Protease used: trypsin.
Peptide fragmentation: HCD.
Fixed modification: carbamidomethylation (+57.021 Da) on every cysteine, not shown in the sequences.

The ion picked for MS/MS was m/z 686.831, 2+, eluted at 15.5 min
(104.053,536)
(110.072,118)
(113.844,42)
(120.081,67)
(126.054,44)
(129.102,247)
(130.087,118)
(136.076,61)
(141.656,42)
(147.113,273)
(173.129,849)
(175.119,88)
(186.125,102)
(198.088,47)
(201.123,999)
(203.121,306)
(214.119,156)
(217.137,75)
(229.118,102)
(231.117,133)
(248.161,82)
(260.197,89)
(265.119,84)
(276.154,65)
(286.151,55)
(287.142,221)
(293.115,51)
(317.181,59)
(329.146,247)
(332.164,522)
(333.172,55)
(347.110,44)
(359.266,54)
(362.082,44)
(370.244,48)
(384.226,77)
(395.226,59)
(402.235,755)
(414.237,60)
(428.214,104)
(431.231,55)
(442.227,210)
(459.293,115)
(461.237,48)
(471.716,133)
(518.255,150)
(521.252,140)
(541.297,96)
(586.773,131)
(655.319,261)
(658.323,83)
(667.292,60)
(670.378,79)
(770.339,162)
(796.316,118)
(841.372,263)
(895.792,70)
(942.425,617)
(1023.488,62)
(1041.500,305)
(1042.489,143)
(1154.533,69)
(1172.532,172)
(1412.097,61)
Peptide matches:
1. SLMVTADHGNAEK (confidence 0.99)
Chemical formula: C56H93N17O21S; Monoisotopic mass: 1371.6453 Da; Bond coverage: 10 of 12; Specificity: one end was not made by the enzyme; Order taken from the database: S1-L2, N10-A11
Marked peaks: y1 at 147.11, y2 at 276.15, y4 at 461.24, y5 at 518.26, y6 at 655.32, y7 at 770.34, y8 at 841.37, y9 at 942.43, y9^2 at 471.72, y10 at 1041.50, y10^2 at 521.25, y11 at 1172.53, y11^2 at 586.77, b2 at 201.12, b3 at 332.16, b4 at 431.23, y1-18 at 129.10, y1-17 at 130.09, y10-18 at 1023.49, y11-18 at 1154.53, a2 at 173.13, MV-28 internal at 203.12, MV internal at 231.12, immonium M at 104.05, immonium H at 110.07